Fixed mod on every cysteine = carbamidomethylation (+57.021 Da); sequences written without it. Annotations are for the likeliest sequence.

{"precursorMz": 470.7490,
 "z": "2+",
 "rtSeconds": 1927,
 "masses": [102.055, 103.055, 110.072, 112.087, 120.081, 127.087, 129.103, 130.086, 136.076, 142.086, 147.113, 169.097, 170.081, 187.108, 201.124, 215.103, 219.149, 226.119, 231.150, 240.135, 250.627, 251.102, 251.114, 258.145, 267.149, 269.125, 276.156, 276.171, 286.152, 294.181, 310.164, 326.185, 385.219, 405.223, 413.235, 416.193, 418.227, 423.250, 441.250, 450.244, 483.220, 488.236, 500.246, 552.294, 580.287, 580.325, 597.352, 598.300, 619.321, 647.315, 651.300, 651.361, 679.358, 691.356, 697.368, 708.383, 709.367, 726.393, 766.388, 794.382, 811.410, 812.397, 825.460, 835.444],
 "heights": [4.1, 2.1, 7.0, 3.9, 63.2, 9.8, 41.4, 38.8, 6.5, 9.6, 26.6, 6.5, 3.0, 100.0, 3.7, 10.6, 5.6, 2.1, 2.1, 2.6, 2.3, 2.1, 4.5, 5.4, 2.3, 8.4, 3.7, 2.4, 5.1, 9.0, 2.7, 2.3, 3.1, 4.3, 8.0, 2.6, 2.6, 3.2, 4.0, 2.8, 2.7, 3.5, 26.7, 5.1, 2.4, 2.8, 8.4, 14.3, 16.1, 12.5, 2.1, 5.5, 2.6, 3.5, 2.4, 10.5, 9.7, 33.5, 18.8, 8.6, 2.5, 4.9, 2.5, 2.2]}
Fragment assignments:
147.113 y1
294.181 y2
441.250 y3
597.352 y4
726.393 y5
825.460 y6
413.235 y6(2+)
215.103 b2
500.246 b4
250.627 b4(2+)
647.315 b5
794.382 b6
129.103 y1-H2O
130.086 y1-NH3
276.171 y2-H2O
580.325 y4-NH3
708.383 y5-H2O
709.367 y5-NH3
483.220 b4-NH3
187.108 a2
619.321 a5
766.388 a6
286.152 int(ER)
385.219 int(VER)
580.287 int(ERFF)
102.055 immonium E
112.087 immonium R-NH3
120.081 immonium F
Putative IDs:
1) DVERFFK - 0.99
Calculated mass: 939.4814 Da; Error: +2.2 ppm; Bonds covered: 6 of 6; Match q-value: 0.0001; Observed mass: 939.483 Da

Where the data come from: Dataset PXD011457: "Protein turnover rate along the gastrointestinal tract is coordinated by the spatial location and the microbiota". Sample from Mus musculus. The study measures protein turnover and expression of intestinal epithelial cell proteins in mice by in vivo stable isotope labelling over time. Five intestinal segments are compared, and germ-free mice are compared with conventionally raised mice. Experimental condition: fraction: SAX fraction pH 3. For digestion, trypsin was used. MS2 fragmentation method: HCD.